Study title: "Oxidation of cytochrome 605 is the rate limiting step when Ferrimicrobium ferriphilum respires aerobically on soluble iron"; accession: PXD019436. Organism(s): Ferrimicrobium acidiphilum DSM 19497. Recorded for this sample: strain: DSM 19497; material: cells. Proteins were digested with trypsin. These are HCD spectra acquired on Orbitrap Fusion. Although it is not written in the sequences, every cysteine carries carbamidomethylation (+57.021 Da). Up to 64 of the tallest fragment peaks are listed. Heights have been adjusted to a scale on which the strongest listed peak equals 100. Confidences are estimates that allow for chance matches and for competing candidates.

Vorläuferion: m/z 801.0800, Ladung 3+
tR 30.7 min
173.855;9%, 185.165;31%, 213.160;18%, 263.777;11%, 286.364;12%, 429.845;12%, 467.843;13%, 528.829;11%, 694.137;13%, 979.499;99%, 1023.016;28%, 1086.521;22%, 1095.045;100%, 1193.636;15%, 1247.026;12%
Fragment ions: a2 at 185.165, b2 at 213.160, y19^2+ at 979.499, y20^2+ at 1023.016, y22-NH3^2+ at 1086.521, y22^2+ at 1095.045, y11 at 1193.636
Peptide candidates:
- VIGSSPSGGQ(deam)SIHPDSSVVLYVSK 50%
Observed mass: 2400.218 Da